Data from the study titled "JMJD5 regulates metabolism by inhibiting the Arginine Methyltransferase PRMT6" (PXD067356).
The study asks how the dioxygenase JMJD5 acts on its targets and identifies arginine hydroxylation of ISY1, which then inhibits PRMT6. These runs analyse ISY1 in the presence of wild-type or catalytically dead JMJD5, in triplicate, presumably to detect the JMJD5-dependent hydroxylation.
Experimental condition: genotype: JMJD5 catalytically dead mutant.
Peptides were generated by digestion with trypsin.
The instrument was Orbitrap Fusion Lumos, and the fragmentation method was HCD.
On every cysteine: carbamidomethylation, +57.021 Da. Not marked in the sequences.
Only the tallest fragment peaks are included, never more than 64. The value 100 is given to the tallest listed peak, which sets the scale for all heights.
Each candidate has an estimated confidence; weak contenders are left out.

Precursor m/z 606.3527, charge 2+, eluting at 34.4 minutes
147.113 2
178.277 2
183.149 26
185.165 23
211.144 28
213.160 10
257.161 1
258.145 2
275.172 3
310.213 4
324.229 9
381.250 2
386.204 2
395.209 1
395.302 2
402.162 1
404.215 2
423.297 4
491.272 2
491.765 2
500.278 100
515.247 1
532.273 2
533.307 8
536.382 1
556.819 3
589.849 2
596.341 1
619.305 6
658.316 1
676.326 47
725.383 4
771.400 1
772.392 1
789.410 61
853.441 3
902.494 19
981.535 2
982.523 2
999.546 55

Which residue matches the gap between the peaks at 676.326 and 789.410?
Measured gap 113.084 versus residue mass 113.084: a match to leucine or isoleucine (L/I).

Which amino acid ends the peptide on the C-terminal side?
Lysine, written K.

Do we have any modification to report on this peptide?
No modifications to list.

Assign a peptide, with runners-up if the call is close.
1. VLPLIGSQEQK - 99%

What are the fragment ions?
147.113,y1
183.149,internal-LP-CO
185.165,a2
211.144,internal-LP
213.160,b2
257.161,y2-H2O
258.145,y2-NH3
275.172,y2
310.213,b3
324.229,internal-LPL
381.250,internal-PLIG
386.204,y3-H2O
395.209,y7 2+
395.302,a4
402.162,internal-GSQE
404.215,y3
423.297,b4
491.272,y9-H2O 2+
491.765,y9-NH3 2+
500.278,y9 2+
515.247,y4-NH3
532.273,y4
536.382,b5
556.819,y10 2+
596.341,internal-PLIGSQ
619.305,y5
658.316,y6-H2O
676.326,y6
771.400,y7-H2O
789.410,y7
902.494,y8
981.535,y9-H2O
982.523,y9-NH3
999.546,y9

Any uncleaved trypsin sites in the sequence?
Zero missed sites.

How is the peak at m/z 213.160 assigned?
m/z 213.160, ion b2, the first 2 residues (VL), charge 1+.